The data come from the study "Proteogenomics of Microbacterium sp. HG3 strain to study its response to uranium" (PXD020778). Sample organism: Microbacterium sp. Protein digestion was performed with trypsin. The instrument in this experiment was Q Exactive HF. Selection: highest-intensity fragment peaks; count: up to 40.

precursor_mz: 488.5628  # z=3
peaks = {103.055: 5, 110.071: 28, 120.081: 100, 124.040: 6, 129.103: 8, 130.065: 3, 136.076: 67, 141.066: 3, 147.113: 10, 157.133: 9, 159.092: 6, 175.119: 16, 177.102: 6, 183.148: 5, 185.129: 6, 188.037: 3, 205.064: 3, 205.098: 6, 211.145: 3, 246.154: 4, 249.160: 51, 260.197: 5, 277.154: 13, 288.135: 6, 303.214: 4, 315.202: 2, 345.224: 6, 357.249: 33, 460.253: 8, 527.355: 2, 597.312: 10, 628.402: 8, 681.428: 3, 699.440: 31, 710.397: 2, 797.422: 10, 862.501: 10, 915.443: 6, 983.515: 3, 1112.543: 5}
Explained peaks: 175.119 (y1), 246.154 (y2), 345.224 (y3), 460.253 (y4), 597.312 (y5), 710.397 (y6), 797.422 (y7), 983.515 (y8), 1112.543 (y9), 205.098 (b2), 288.135 (b3-CH4SO), 177.102 (a2), 205.064 (internal GM(+15.99)), 110.071 (Imm-H), 120.081 (Imm-F), 159.092 (Imm-W)
ID: FGM(+15.99)EWSLHDVAR
Chance of being right: 0.99
Mods: oxidation on M3
Chemical formula: C65H94N18O19S
Explained intensity: 43%
Bond coverage: 10 of 11
Source protein: Formyltetrahydrofolate deformylase (purU, A0ACD4B4R7)
Measured neutral mass: 1462.667 Da
Order not shown by the fragments: F1-G2